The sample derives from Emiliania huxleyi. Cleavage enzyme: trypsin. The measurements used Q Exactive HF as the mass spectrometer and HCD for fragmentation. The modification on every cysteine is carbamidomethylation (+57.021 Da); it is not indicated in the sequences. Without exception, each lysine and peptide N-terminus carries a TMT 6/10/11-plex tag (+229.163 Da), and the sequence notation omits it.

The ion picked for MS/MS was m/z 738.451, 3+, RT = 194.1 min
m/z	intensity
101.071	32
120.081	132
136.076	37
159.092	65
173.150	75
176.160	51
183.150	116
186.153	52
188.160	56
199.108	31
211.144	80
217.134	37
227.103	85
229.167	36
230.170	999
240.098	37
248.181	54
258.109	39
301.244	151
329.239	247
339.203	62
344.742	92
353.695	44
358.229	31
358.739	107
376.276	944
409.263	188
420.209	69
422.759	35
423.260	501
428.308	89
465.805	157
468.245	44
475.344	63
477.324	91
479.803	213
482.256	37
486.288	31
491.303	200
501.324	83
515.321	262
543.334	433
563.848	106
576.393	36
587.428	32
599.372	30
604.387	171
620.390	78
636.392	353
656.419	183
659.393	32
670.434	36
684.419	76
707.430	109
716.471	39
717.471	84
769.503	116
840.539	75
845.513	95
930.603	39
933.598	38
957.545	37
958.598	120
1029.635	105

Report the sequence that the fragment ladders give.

Neutral precursor mass: 2212.331 Da, from m/z 738.451 at charge 3+.

y series, read from the C-terminus, starting from water plus a proton (19.018):
y1 376.276: +357.258 = K(+229.16)
y2 491.303: +115.027 = D
y3 604.387: +113.084 = L/I
y4 717.471: +113.084 = L/I
Remainder from the last y ion to MH+: 1495.87 = a gap, left open

b series | from N-terminus | start H+ (1.007):
b1 587.428: +586.421 = K(+229.16) with the terminal +229.16
b2 716.471: +129.043 = E
b3 845.513: +129.042 = E
b4 958.598: +113.085 = L/I
b5 1029.635: +71.037 = A

The complement of y 717.471 lies 467.24 from b 1029.635: a gap, left open

Reading, N- to C-terminus: KEELA(467.24 Da)LLDK (unresolved stretches are given as masses). Mass does not tell L from I, so L stands for either.

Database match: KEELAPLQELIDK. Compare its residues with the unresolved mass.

467.24: PLQE, 467.238 by calculation
The whole peptide comes to 2212.329 Da, against 2212.331 measured.

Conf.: firm, 99%
Fragment matches: y1 at 376.28 | y2 at 491.30 | y3 at 604.39 | y4 at 717.47 | b1 at 587.43 | b2 at 716.47 | b2++ at 358.74 | b3 at 845.51 | b3++ at 423.26 | b4 at 958.60 | b4++ at 479.80 | b5 at 1029.64 | b5++ at 515.32 | b6++ at 563.85 | b7++ at 620.39 | b8++ at 684.42 | y6-NH3 at 957.55 | a4 at 930.60 | internal PLQ at 339.20 | internal PLQE at 468.25 | imm. Q at 101.07 | intact tag at 230.17
Apparently also in the isolation window: VVDLLAPYK/2 at m/z 738.47, with b2 at 428.31 | b3 at 543.33 | y3 at 636.39 | b4 at 656.42 | y4 at 707.43 | b5 at 769.50 | b6 at 840.54 | y6 at 933.60